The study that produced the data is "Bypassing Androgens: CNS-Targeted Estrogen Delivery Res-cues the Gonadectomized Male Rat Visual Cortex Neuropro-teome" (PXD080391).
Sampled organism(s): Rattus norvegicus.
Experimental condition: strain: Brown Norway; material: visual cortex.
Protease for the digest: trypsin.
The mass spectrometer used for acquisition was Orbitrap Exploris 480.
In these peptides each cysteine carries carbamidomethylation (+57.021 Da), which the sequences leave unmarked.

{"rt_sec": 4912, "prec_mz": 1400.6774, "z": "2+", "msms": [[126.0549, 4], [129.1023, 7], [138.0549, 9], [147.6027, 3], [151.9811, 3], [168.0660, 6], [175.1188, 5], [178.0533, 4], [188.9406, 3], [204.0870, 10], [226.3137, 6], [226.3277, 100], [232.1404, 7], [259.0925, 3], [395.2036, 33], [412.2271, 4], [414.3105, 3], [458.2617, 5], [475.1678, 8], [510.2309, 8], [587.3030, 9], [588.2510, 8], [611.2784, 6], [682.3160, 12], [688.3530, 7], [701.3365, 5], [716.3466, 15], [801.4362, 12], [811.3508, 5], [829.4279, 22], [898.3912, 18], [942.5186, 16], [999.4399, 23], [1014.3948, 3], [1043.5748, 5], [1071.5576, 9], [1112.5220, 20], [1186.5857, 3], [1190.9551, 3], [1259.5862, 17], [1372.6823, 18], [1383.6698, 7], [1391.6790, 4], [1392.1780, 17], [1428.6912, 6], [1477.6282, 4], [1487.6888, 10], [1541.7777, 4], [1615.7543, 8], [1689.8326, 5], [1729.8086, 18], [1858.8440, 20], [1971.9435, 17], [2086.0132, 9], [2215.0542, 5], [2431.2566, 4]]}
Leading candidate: KLSEEEILENQDLFLTSEATDYGR - 99%
PTMs: none | Monoisotopic mass: 2799.3450 Da | Bond coverage: 20 of 23 | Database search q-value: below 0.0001 | Source protein: Reticulocalbin-2 (Rcn2, Q62703) | Protein's organism: Rattus norvegicus
Peak identities:
395.20: y3
999.44: y9
829.43: b7
1112.52: y10
1858.84: y16
1372.68: y12
1729.81: y15
898.39: y8
1971.94: y17
1259.59: y11
1392.18: parent-17(2+)
942.52: b8
716.35: b6
682.32: y6
801.44: a7
1487.69: y13
1071.56: b9
587.30: b5
1615.75: y14
510.23: y4
475.17: internal SEEE
688.35: a6
232.14: y2
611.28: y5
1428.69: b12
458.26: b4
175.12: y1
811.35: y7
1391.68: parent-18(2+)
1541.78: b13
259.09: internal EE